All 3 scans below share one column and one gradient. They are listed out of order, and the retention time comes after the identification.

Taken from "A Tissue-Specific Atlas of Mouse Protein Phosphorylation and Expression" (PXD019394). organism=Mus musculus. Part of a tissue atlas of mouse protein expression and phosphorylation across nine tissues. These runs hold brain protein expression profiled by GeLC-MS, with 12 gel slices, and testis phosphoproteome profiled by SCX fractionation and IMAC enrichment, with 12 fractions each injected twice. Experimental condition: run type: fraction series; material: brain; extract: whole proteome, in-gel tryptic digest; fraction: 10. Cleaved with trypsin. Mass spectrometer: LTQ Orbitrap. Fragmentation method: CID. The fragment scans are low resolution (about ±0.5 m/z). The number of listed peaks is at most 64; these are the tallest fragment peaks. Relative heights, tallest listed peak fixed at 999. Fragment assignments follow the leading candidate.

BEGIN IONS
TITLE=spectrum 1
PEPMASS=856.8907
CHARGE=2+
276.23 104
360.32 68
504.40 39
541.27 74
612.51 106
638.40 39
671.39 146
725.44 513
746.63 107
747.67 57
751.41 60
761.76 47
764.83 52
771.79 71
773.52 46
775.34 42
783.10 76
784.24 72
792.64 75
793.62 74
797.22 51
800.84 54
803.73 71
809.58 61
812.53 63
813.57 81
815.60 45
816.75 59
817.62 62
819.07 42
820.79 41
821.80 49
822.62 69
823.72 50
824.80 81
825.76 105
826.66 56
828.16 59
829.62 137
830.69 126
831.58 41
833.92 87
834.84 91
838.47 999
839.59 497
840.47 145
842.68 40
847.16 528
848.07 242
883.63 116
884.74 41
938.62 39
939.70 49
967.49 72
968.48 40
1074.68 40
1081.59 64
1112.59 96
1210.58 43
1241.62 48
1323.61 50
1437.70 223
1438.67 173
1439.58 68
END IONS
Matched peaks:
1437.70: b13+
1438.67: b13+ isotope
883.63: y7+
746.63: y6+
612.51: y10-H2O++
276.23: y2+
1112.59: y9+
813.57: b8-NH3+
967.49: b9+
1081.59: b10+
812.53: b8-H2O+
747.67: y6+ isotope
1241.62: y10+
884.74: y7+ isotope
968.48: b9+ isotope
504.40: y4+
Candidate sequences:
1. LGGEDETQHNQLDTR | 0.90
Eluted at 25.8 min

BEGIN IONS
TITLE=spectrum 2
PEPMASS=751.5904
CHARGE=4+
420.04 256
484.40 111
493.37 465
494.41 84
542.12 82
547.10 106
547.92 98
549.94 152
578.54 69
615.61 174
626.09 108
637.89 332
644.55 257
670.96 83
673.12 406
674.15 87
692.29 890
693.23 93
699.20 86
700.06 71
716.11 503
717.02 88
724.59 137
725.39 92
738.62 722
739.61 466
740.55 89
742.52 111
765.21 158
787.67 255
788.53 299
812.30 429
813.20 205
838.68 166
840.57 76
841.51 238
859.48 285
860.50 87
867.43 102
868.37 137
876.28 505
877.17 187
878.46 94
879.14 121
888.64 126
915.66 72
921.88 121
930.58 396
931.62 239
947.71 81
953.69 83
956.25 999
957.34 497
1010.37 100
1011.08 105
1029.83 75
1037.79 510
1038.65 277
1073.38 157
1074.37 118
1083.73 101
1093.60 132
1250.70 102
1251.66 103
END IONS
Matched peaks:
956.25: y15++
692.29: y16+++
738.62: y12++
1037.79: y16++
876.28: y14++
716.11: y17+++
812.30: y13++
673.12: y11++
930.58: b9+
637.89: y15+++
788.53: b7+
859.48: b8+
644.55: b5+
420.04: y7++
787.67: y20+++
931.62: b9+ isotope
841.51: b8-H2O+
615.61: y10++
838.68: y7+
765.21: b13++
1073.38: y17++
549.94: y9++
724.59: y6-NH3+
1093.60: b10+
484.40: b4+
1083.73: b18++
1010.37: b17++
860.50: b8+ isotope
953.69: b16++
578.54: y14-H2O+++
Candidate sequences:
1. IEQLC(cam)SGAAYC(cam)QFMDMLFPGC(cam)VHLR | 0.99
Eluted at 88.0 min

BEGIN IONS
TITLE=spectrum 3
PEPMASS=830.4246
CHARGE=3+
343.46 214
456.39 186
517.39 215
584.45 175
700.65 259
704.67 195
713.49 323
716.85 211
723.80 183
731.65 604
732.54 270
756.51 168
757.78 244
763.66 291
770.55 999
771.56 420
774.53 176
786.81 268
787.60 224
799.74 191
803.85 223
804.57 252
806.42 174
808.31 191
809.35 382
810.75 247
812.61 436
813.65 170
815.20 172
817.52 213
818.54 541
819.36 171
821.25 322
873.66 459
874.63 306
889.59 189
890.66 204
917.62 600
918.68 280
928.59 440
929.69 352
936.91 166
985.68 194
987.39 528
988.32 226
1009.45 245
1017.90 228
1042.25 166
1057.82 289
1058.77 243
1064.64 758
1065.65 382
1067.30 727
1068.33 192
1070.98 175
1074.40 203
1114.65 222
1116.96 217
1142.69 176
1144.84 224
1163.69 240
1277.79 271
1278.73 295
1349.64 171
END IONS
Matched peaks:
770.55: y7+
1064.64: y9+
1067.30: y19++
917.62: y8+
987.39: y18++
771.56: y7+ isotope
809.35: y14++
1065.65: y9+ isotope
713.49: y6+
918.68: y8+ isotope
1163.69: y10+
1017.90: b18++
1116.96: y20++
517.39: b4+
343.46: y3+
1074.40: b19++
704.67: b13-H2O++
456.39: y4+
774.53: b7+
584.45: y5+
756.51: b7-H2O+
936.91: y17++
Candidate sequences:
1. C(cam)PVC(cam)TGVVKPDIVFFGEQLPAR | 0.99
Eluted at 70.2 min